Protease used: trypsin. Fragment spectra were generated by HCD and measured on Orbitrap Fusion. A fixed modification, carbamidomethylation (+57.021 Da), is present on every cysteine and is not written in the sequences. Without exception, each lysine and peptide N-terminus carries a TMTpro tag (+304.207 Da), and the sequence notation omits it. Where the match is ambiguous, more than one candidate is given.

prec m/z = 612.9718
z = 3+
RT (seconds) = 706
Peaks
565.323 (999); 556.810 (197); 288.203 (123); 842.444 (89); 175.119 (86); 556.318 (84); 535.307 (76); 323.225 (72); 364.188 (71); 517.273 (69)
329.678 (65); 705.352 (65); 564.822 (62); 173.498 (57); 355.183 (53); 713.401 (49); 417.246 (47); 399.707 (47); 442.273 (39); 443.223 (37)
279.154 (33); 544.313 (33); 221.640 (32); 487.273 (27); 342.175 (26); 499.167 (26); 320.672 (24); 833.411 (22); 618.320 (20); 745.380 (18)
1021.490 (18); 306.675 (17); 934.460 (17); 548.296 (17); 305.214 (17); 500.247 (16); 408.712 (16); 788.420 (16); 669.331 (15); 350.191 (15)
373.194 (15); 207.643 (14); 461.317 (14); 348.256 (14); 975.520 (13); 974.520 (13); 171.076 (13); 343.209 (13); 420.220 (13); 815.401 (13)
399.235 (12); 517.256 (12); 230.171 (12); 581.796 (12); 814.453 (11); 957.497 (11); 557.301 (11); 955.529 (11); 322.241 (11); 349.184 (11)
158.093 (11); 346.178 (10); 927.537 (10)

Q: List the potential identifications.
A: HDTSASTQSTPASSR (prob. 0.99)

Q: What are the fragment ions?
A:
158.093,y1-NH3
175.119,y1
221.640,b1++
279.154,b2++
305.214,intact tag
320.672,b3-H2O++
329.678,b3++
349.184,y3
364.188,b4-H2O++
373.194,b4++
399.707,b5-H2O++
408.712,b5++
420.220,y4
442.273,b1
443.223,b6-H2O++
500.247,y5-NH3
517.273,y5
557.301,b2
618.320,y6
705.352,y7
745.380,b4
815.401,y8-H2O
833.411,y8
934.460,y9
1021.490,y10

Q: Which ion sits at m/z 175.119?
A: The peak at m/z 175.119 is y1: the last residue (R), charge 1+.